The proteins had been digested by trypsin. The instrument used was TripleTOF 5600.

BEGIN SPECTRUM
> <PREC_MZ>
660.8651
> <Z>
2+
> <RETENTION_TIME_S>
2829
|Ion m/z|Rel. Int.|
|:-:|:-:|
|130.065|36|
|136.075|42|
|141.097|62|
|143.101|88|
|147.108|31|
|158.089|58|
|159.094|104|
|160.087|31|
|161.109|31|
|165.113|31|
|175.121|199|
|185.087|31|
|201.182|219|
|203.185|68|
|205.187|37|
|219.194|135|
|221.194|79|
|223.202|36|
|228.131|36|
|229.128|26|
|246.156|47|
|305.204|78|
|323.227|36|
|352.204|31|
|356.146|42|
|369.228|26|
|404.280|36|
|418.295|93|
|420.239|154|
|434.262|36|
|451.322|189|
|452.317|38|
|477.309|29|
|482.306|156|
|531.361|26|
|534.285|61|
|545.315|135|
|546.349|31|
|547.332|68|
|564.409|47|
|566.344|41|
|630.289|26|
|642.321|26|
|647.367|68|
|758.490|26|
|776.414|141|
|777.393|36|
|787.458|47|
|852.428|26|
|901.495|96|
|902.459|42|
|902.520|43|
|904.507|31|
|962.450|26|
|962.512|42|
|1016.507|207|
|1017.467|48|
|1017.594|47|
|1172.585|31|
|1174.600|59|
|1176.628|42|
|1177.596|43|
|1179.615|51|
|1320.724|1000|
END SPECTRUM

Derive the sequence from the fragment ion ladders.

For precursor m/z 660.8651 and charge 2+: neutral mass 1319.716 Da.

y ions, from the C-terminus, starting at water plus a proton (19.018):
y1 175.121: +156.103 = R
y2 246.156: +71.035 = A
y4 545.315: +299.159 = possibly L/I + W (order not shown)
y6 787.458: +242.143 = possibly E + L/I (order not shown)
y7 901.495: +114.037 = N
From the last y ion up to MH+: 419.23 = D with the terminal +304.21

The b ions, taken from the N-terminus, build up from a proton (1.007):
b1 420.239: +419.232 = D with the terminal +304.21
b2 534.285: +114.046 = N
b3 647.367: +113.082 = L/I
b4 776.414: +129.047 = E

Sequence with mass gaps: (+304.21)-DNLE(299.159 Da)AR. Mass does not tell L from I, so L stands for either.

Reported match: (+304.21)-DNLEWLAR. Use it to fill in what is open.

Gap 299.159 -> WL (299.163)
Its calculated mass is 1319.714 Da, and the precursor gives 1319.716.

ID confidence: almost certain, 99%
Matched peaks:
| m/z | ion |
|---|---|
| 175.121 | y1 |
| 246.156 | y2 |
| 545.315 | y4 |
| 787.458 | y6 |
| 901.495 | y7 |
| 420.239 | b1 |
| 534.285 | b2 |
| 647.367 | b3 |
| 776.414 | b4 |
| 158.089 | y1-NH3 |
| 229.128 | y2-NH3 |
| 1320.724 | precursor |
| 159.094 | Imm-W |